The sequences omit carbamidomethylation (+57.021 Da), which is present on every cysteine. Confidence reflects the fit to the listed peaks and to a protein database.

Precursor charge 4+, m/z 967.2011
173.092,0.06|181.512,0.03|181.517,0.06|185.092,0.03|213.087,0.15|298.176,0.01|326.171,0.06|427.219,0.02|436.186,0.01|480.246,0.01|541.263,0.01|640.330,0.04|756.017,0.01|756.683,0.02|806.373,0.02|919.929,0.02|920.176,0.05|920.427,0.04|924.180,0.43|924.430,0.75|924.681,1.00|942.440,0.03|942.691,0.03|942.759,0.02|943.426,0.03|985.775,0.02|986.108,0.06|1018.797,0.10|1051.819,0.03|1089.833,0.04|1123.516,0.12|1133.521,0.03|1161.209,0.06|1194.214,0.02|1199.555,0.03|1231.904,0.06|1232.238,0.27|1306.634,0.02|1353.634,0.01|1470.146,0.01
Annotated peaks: y3 +CEK at 436.186; y6 +LEQ at 806.373; y18^2 at 1133.521; y18^3 at 756.017; y23^3 at 942.759; y24^3 +E at 985.775; y25^3 +V at 1018.797; y26^3 +V at 1051.819; y27^3 +N at 1089.833; y28^3 +T at 1123.516; y29^3 +I at 1161.209; y30^3 +D at 1199.555; y31^3 +P at 1231.904; y31^4 at 924.180; b2 +TA at 173.092; b5-H2O at 480.246; y31^4+i at 924.430; y31^4+2i at 924.681
Best candidate: TAPDITNVVEACTLDGRQERLENMQSMLEQCEK - 90%
Modifications: only the fixed ones; Calculated monoisotopic mass: 3864.7751 Da; Bonds covered: 12 of 32; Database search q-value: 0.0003; Observed mass: 3864.775 Da

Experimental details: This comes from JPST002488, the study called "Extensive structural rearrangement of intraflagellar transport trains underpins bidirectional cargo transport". The sample was taken from Chlamydomonas reinhardtii. Experimental condition: strain: CC-4422 (dhc1b-3, mt+); genotype: dhc1b-3 temperature-sensitive dynein-2 heavy chain mutant; material: cilia; treatment: 34 °C for 10 hours, in situ DSSO cross-linking; medium: Tris-acetate-phosphate (TAP); extract: DSSO cross-linked peptides, size exclusion chromatography fraction; fraction: SEC B2. The digest was prepared with trypsin. Spectra from Orbitrap Eclipse.